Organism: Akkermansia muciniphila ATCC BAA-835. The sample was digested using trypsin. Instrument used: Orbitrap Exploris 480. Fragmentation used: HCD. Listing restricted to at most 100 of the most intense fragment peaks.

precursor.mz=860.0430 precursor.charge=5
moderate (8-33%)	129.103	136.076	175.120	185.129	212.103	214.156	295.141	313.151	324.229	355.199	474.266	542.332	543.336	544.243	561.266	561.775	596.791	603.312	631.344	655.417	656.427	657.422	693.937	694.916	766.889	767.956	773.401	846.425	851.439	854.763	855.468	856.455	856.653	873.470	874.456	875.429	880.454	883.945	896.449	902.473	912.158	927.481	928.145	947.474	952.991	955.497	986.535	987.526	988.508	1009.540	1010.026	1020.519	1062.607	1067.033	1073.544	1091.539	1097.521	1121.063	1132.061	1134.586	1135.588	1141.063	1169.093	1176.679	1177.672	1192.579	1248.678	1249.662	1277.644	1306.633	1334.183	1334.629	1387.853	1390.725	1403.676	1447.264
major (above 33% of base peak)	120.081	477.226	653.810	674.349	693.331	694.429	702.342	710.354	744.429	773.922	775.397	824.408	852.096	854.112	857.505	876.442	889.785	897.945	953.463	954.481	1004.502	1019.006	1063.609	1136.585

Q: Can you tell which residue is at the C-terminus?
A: It is arginine (R).

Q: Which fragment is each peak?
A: imm. F = 120.081, imm. Y = 136.076, y1+ = 175.120, PN internal = 212.103, PNT-H2O internal = 295.141, PNT internal = 313.151, LLP internal = 324.229, PEK internal = 355.199, y4+ = 474.266, b9++ = 477.226, b11++ = 561.266, b12++ = 596.791, y5+ = 603.312, PEKYL internal = 631.344, b13++ = 653.810, y6+ = 674.349, y14-H2O++ = 693.331, y14++ = 702.342, b14++ = 710.354, PEKYLL internal = 744.429, b15++ = 766.889, y7+ = 775.397, b16++ = 824.408, b23+++ = 852.096, y8+ = 876.442, b24+++ = 889.785, b17++ = 897.945, b25+++ = 927.481, y9+ = 947.474, b18++ = 954.481, y10+ = 1004.502, b19++ = 1019.006, y20-NH3++ = 1073.544, y11+ = 1091.539, b21++ = 1132.061, b12+ = 1192.579, b23++ = 1277.644, b13+ = 1306.633, b24++ = 1334.183, b25++ = 1390.725, y14+ = 1403.676, b26++ = 1447.264

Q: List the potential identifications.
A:
* RADLTGSHDPAANILDFIEPEKYLLLPNTSGATTAEEAVR - 98%

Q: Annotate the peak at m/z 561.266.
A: mz=561.266; ion=b11++; description=the first 11 residues (RADLTGSHDPA), charge 2+

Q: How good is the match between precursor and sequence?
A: Calculation gives m/z 860.0415, hence an error of +1.8 ppm.

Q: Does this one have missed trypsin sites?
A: Number missed: 2, directly after R1 and K22.

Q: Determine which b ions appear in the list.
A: b9, b11, b12, b13, b14, b15, b16, b17, b18, b19, b21, b23, b24, b25 and b26.